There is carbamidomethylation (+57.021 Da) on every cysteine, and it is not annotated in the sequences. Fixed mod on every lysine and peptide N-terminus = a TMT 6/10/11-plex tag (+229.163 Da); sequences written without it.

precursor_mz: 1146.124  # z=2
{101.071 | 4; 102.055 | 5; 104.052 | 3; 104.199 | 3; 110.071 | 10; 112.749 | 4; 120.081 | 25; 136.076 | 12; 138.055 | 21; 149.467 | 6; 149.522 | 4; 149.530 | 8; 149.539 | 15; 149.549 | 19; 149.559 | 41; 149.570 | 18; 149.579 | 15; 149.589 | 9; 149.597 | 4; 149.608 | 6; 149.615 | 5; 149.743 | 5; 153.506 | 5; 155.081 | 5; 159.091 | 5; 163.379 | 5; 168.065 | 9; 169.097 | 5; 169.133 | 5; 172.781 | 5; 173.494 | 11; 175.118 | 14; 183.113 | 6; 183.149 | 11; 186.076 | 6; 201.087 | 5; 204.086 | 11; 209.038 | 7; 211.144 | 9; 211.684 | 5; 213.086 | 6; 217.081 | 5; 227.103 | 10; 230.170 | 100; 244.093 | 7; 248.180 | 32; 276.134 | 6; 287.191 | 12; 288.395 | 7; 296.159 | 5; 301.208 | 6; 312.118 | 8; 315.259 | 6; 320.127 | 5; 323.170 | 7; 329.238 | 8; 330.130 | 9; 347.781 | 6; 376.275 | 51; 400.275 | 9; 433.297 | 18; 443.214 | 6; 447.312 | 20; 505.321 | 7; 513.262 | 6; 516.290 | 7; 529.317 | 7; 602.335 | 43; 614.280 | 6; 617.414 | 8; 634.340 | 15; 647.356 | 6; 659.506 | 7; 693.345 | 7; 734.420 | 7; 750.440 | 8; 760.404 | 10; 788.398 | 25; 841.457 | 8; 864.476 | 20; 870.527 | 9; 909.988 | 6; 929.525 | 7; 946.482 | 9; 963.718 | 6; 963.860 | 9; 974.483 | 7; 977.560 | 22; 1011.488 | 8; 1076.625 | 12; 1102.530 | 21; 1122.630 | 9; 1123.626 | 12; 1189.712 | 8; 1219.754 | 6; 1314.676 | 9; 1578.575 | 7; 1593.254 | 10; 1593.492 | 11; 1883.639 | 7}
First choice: GLSDGEWQLVLNVW(+31.99)GK (90%)
Mods: dioxidation on W14
Calculated monoisotopic mass: 2290.2363 Da
Explained intensity: 37%
Backbone bonds with an ion: 12 of 15
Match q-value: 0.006
Precursor neutral mass: 2290.233 Da
Ions assigned:
mz,ion
101.07,immonium Q
102.06,immonium E
159.09,immonium W
230.17,cleaved tag
287.19,b1
376.28,y1
400.28,b2
433.30,y2
602.34,b4
634.34,y3-NH3
750.44,y4
760.40,a6
788.40,b6
864.48,y5
946.48,y14 2+
974.48,b7
977.56,y6
1076.63,y7
1102.53,b8
1189.71,y8
1314.68,b10

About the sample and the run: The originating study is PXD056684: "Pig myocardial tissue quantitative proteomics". Origin (species): Sus scrofa domesticus. Conditions of this sample: strain: Large White; material: myocardial tissue. The digestion used trypsin. Data were collected with HCD fragmentation on Orbitrap Fusion.